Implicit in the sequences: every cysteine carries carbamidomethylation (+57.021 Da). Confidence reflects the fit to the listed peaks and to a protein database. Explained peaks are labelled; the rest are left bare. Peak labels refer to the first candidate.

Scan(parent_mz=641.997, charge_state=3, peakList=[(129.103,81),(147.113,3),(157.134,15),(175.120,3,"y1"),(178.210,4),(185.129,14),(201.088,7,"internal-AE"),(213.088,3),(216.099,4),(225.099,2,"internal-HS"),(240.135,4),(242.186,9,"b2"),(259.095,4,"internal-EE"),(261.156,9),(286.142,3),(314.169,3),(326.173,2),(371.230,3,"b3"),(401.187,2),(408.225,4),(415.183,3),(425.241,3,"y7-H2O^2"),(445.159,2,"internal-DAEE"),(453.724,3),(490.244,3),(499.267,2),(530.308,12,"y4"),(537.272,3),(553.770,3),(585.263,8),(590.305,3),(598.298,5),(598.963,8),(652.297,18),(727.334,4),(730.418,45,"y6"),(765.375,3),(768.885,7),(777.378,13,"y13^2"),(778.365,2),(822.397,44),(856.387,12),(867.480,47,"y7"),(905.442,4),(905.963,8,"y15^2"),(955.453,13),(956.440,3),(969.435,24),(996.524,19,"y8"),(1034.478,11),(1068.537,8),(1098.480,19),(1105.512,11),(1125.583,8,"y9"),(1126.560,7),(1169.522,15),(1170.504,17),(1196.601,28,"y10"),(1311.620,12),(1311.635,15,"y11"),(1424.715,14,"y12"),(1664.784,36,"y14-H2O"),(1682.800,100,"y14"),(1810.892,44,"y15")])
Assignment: IKEEIDAEEHSLNLQR 0.99
Modified residues: none; Explained intensity: 50%; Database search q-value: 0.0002; Measured neutral mass: 1922.969 Da; Residues whose order the peaks leave open: S11-L12, N13-Q15

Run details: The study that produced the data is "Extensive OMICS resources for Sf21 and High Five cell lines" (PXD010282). Species in the dataset: Spodoptera frugiperda and Trichoplusia ni. Digestion of the proteins employed trypsin. Peaks come from MaxQuant's processed lists, in which most multiply charged fragments are given as 1+.